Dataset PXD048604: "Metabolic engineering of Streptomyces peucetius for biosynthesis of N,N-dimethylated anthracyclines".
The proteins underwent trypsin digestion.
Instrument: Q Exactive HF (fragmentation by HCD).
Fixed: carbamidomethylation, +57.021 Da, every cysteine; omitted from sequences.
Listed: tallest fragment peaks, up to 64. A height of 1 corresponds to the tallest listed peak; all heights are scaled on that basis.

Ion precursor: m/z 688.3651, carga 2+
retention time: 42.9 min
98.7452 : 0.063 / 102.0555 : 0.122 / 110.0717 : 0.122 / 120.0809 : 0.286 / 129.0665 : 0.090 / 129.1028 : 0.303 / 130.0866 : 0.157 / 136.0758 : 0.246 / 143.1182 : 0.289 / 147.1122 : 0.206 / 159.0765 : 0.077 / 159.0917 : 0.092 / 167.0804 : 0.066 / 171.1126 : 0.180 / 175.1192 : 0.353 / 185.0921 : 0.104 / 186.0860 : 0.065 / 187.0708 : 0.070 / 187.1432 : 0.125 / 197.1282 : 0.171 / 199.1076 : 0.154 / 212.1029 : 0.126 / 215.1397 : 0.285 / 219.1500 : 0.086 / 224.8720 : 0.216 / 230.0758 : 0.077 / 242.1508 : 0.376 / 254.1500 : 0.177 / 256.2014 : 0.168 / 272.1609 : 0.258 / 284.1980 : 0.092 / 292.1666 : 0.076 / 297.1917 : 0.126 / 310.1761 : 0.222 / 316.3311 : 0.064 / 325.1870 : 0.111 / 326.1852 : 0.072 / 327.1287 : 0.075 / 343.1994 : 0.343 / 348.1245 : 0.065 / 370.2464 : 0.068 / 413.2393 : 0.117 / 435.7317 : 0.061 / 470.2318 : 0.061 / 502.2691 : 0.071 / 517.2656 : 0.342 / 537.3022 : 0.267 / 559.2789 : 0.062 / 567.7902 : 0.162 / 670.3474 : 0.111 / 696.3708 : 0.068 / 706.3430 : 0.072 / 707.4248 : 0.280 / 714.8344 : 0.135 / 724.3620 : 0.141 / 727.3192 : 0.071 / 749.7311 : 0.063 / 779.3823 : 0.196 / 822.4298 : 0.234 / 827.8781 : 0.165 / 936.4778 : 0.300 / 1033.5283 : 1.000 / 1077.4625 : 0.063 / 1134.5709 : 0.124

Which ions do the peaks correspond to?
y1 +K at 147.1122, y2 +Y at 310.1761, y5 +GGI at 537.3022, y8 +DGL at 822.4298, y9 +N at 936.4778, y10 +P at 1033.5283, y10²⁺ at 517.2656, y11 +T at 1134.5709, y11²⁺ at 567.7902, b2 +AG at 129.0665, b3 +L at 242.1508, b4 +T at 343.1994, y1-H2O at 129.1028, y1-NH3 at 130.0866, y2-H2O at 292.1666, y11-NH3²⁺ at 559.2789, b4-H2O at 325.1870, int(GL-CO) at 143.1182, int(GL) at 171.1126, int(LT-CO) at 187.1432, int(LT-H2O) at 197.1282, int(TP) at 199.1076, int(PN) at 212.1029, int(LT) at 215.1397, int(ND) at 230.0758, int(GLT-H2O) at 254.1500, int(GLT) at 272.1609, int(PND) at 327.1287, imm Y at 136.0758

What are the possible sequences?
{"AGLTPNDGLGGIYK": "near certain"}

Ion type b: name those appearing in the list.
b2, b3 and b4.

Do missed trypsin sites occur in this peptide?
No missed sites.

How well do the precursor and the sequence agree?
Calculation gives m/z 688.3644, hence an error of +1.0 ppm.